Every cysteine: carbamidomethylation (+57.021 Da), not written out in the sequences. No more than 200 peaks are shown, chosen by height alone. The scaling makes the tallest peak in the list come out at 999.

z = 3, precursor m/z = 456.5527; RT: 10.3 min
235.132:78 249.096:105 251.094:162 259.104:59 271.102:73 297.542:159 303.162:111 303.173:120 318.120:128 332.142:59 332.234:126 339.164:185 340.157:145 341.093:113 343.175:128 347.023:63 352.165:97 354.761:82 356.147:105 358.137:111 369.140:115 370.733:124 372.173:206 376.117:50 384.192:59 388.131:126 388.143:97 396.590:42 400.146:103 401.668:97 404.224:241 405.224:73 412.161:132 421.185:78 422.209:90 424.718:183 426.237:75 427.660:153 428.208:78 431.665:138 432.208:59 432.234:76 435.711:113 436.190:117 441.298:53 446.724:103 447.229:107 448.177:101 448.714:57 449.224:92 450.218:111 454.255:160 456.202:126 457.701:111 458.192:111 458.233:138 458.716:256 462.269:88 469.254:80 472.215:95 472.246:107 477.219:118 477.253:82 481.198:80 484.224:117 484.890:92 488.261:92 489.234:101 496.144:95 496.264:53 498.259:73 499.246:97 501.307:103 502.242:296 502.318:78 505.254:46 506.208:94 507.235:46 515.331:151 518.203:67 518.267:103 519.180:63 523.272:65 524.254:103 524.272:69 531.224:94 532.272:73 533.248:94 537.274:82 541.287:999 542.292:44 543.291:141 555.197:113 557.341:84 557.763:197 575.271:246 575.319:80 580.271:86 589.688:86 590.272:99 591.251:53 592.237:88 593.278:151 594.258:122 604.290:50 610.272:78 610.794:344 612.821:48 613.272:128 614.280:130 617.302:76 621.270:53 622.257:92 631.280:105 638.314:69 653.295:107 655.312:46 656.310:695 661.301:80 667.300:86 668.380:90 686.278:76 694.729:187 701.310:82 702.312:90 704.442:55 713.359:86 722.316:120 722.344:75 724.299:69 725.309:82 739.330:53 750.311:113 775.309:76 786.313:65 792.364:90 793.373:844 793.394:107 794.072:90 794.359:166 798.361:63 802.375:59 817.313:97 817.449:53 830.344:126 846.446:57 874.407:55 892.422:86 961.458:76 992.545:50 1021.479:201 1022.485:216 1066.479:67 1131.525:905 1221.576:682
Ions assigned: 303.173 y(3) +AGR, 404.224 y(4) +T, 541.287 y(5) +H, 656.310 y(6) +D, 793.373 y(7) +H, 892.422 y(8) +V, 446.724 y(8)^2, 1021.479 y(9) +E, 575.271 y(10)^2 +Q, 610.794 y(11)^2 +A, 533.248 b(9)^2, 523.272 y(5)-H2O, 524.254 y(5)-NH3, 502.242 y(9)-H2O^2, 1131.525 y(10)-H2O, 405.224 y(4) 13C, 447.229 y(8)^2 13C, 542.292 y(5) 13C, 1022.485 y(9) 13C
Proposed peptide: FAQEVHDHTAGR
Estimated probability: 0.99
Elemental formula: C58H86N20O19
Monoisotopic mass: 1366.6378 Da
Intensity explained: 30%
Species: Caulobacter vibrioides
Measured neutral mass: 1366.636 Da

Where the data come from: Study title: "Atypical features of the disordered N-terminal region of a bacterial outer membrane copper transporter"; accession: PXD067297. The sample analysed here came from Caulobacter vibrioides NA1000. Experimental condition: strain: NA1000; medium: PYE. Peptides were generated by digestion with trypsin. Spectrometer: timsTOF Pro.